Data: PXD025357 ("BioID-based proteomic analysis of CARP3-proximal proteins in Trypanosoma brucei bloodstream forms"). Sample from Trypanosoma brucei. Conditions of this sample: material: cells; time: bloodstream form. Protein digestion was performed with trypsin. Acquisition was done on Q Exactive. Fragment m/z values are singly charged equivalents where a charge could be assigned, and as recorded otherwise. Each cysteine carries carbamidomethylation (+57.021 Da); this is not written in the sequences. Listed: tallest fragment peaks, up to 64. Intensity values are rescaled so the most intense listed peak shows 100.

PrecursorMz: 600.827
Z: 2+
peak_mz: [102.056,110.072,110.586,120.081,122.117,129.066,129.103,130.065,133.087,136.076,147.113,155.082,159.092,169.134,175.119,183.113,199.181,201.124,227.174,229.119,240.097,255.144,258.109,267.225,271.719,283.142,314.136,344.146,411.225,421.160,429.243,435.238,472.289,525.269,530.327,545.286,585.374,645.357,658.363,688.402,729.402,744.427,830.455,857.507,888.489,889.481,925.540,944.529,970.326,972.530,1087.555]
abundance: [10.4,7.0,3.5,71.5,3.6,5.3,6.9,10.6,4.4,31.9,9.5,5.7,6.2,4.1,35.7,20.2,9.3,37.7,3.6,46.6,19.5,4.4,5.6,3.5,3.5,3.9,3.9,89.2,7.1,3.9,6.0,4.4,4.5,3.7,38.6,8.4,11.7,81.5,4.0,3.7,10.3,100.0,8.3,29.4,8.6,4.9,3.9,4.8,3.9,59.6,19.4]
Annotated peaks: y1 +R at 175.119, y4 +LLE at 530.327, y5 +D at 645.357, y6 +V at 744.427, y7 +L at 857.507, y8 +D at 972.530, y9 +D at 1087.555, b2 +LD at 229.119, b3 +D at 344.146, a2 at 201.124, LL-CO internal at 199.181, LL internal at 227.174, imm. E at 102.056
Likeliest peptide: LDDLVDLLER
Confidence: 0.99
Competing matches: none close
Modified residues: none
Elemental formula: C52H89N13O19
Share of listed intensity explained: 62%
Backbone bonds with an ion: 7 of 9
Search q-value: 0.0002
Protein match: Uncharacterized protein (Tb05.26K5.220, Q57ZW9)
Protein's organism: Trypanosoma brucei
Order not fixed by the main ion series: L7-E9